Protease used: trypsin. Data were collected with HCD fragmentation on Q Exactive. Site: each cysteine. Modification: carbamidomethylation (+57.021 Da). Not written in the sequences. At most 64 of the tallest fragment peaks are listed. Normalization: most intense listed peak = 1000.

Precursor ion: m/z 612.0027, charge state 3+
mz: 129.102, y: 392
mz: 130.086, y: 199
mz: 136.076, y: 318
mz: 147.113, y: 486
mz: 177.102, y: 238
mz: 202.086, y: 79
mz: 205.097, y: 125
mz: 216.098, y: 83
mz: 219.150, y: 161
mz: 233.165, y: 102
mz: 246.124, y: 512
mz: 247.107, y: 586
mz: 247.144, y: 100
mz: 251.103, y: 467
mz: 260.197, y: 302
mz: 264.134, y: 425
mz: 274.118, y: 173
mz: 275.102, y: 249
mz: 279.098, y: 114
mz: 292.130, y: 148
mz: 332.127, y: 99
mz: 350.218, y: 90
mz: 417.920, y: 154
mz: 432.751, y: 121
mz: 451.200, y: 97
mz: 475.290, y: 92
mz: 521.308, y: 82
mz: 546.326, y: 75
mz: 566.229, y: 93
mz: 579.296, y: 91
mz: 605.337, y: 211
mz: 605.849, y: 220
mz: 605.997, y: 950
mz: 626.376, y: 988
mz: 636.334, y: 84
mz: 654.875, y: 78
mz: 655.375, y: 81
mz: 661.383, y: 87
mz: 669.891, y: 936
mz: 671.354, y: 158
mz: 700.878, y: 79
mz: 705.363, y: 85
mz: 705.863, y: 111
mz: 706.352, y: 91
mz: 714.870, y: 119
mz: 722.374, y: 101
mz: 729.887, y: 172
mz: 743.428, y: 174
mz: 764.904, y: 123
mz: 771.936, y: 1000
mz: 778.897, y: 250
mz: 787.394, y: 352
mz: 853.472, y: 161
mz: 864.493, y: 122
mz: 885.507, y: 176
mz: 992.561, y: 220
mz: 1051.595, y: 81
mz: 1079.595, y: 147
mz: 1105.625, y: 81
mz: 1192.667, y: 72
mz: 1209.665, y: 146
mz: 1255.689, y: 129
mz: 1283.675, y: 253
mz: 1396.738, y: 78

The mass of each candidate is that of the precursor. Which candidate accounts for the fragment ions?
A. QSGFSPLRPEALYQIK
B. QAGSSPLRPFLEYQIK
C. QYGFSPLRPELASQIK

Option C, QYGFSPLRPELASQIK. Matched b and y ion counts: 7 for A, 4 for B and 12 for C.

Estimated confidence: 99%
Assigned peaks:
- 129.102: y1-H2O
- 130.086: y1-NH3
- 136.076: Y immonium
- 147.113: y1
- 177.102: int. GF-CO
- 205.097: int. GF
- 216.098: int. SQ
- 260.197: y2
- 264.134: a2
- 274.118: b2-H2O
- 275.102: b2-NH3
- 292.130: b2
- 332.127: b3-NH3
- 475.290: y4
- 521.308: y9 2+
- 546.326: y5
- 566.229: b5-NH3
- 579.296: b10-H2O 2+
- 605.997: p-H2O 3+
- 626.376: y11 2+
- 636.334: b11-NH3 2+
- 661.383: y12-NH3 2+
- 669.891: y12 2+
- 671.354: b12-H2O 2+
- 714.870: b13-H2O 2+
- 743.428: y13 2+
- 771.936: y14 2+
- 778.897: b14-H2O 2+
- 853.472: y15 2+
- 885.507: y8